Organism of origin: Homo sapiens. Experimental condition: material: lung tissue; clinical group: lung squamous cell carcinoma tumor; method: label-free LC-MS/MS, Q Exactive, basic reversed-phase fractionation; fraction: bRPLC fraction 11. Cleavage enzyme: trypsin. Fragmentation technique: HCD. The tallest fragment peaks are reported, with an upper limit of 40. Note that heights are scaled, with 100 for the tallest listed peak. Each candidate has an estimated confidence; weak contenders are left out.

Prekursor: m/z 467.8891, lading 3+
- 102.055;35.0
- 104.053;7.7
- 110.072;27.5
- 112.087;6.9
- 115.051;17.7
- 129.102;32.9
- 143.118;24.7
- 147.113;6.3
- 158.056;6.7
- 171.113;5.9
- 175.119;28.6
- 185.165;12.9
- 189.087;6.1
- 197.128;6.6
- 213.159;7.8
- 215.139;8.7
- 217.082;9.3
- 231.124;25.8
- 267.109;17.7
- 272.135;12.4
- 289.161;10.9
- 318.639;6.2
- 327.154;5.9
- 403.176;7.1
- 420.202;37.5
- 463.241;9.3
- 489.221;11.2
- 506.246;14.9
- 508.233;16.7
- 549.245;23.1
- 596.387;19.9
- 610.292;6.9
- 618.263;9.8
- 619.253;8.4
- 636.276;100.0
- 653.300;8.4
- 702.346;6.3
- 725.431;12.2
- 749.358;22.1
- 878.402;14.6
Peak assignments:
y1 +R 175.119
y2 +N 289.161
y3 +M 420.202
y4 +E 549.245
y5 +S 636.276
y5²⁺ 318.639
y6 +I 749.358
y7 +E 878.402
y8²⁺ +H 508.233
b1 +[+43.0058]-N 158.056
b5 653.300
b5²⁺ 327.154
y2-NH3 272.135
y3-NH3 403.176
y5-H2O 618.263
y5-NH3 619.253
b4-H2O 506.246
SE-CO internal 189.087
SE internal 217.082
HE internal 267.109
Imm-E 102.055
Imm-M 104.053
Imm-H 110.072
Imm-R-NH3 112.087
Peptide: [+43.0058]-NTKHEISEMNR (0.99)
Modifications: carbamylation on the N-terminus
Monoisotopic mass: 1400.6467 Da
Stretches of unproven order: T2-K3